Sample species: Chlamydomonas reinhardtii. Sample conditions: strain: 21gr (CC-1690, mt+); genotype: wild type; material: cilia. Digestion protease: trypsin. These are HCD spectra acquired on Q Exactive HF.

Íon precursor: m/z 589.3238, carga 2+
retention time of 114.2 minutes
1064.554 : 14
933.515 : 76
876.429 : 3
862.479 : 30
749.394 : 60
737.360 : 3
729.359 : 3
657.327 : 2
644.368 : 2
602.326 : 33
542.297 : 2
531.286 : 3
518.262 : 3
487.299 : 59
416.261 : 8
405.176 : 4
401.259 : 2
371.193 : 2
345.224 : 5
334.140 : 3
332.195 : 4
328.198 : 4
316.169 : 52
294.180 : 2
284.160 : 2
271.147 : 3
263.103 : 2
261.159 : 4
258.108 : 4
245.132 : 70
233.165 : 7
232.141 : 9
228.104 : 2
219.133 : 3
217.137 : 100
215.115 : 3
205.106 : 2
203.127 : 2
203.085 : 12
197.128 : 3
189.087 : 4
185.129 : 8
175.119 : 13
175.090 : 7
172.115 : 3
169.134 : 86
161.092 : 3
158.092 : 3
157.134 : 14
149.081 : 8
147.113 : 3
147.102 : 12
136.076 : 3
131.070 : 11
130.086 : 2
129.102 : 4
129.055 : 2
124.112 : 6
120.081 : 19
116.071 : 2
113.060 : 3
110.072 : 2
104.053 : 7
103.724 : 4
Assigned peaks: 175.119 y1 +R; 232.141 y2 +G; 345.224 y3 +I; 416.261 y4 +A; 487.299 y5 +A; 602.326 y6 +D; 749.394 y7 +F; 862.479 y8 +L; 933.515 y9 +A; 1064.554 y10 +M; 245.132 b2 +IM; 316.169 b3 +A; 158.092 y1-NH3; 215.115 y2-NH3; 328.198 y3-NH3; 217.137 a2; 157.134 internal-AL-CO; 175.090 internal-MA-CO; 185.129 internal-AL; 203.085 internal-MA; 233.165 internal-LF-CO; 258.108 internal-DAA; 261.159 internal-LF; 263.103 internal-FD; 332.195 internal-ALF; 334.140 internal-FDA; 371.193 internal-DAAI; 405.176 internal-FDAA; 104.053 imm. M; 120.081 imm. F
Assignment: IMALFDAAIGR
Match confidence: high
Formula: C53H88N14O14S | Mass error: +0.5 ppm | Matched intensity: 76% | From protein: Uncharacterized protein (CHLRE_09g392282v5, A0A2K3DE97) | Measured neutral mass: 1176.633 Da | Residues whose order the peaks leave open: none